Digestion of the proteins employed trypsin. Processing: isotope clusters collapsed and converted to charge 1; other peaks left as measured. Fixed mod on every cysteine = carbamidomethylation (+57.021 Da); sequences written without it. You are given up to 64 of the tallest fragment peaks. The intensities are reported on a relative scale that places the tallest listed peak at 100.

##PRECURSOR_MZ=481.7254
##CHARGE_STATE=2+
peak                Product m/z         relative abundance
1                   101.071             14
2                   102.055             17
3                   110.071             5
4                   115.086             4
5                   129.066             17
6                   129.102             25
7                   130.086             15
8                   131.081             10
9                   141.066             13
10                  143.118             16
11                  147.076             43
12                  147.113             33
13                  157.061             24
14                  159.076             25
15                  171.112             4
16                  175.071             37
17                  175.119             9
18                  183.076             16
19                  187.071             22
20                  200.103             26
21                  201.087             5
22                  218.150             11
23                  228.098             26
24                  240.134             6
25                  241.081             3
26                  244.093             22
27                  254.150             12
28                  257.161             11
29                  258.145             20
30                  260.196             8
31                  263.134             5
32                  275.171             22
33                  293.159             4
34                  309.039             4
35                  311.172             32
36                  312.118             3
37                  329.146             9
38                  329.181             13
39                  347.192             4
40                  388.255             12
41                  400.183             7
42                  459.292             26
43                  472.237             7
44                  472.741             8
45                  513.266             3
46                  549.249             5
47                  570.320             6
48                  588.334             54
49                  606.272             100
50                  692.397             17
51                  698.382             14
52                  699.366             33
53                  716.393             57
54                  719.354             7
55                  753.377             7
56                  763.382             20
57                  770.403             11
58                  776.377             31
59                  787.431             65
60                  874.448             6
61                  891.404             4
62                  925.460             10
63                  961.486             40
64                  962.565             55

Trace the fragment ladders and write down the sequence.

A precursor at m/z 481.7254 with charge 2+ means a neutral mass of 961.436 Da.

y series (read from the C-terminus; start 19.018, water plus a proton):
y1 147.113: +128.095 = K
y2 218.150: +71.037 = A
y3 347.192: +129.042 = E
y5 549.249: +202.057 = a gap that fits D + S (order open)
y6 606.272: +57.023 = G
y7 719.354: +113.082 = L/I
y8 776.377: +57.023 = G
y9 891.404: +115.027 = D
From the last y ion up to MH+: 71.04 = A

Beginning at a proton (1.007), read the b ions from the N-terminus:
b ion 187.071: +186.064 = a gap that fits W, or A + D, or E + G (order open)
b ion 244.093: +57.022 = G

Together the steps give ADGLG<202.057>EAK, with each open stretch written as its mass. Mass does not tell L from I, so L stands for either.

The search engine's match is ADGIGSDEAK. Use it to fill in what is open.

202.057 = SD (calculated 202.059)
Calculated mass 961.435 Da; observed 961.436 Da.

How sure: very high, 99%
Peak assignments:
102.055: imm(E)
129.102: y1-H2O
130.086: y1-NH3
147.113: y1
159.076: a2
187.071: b2
218.150: y2
240.134: internal IGS-H2O
244.093: b3
258.145: internal IGS
329.181: y3-H2O
347.192: y3
549.249: y5
606.272: y6
719.354: y7
776.377: y8
891.404: y9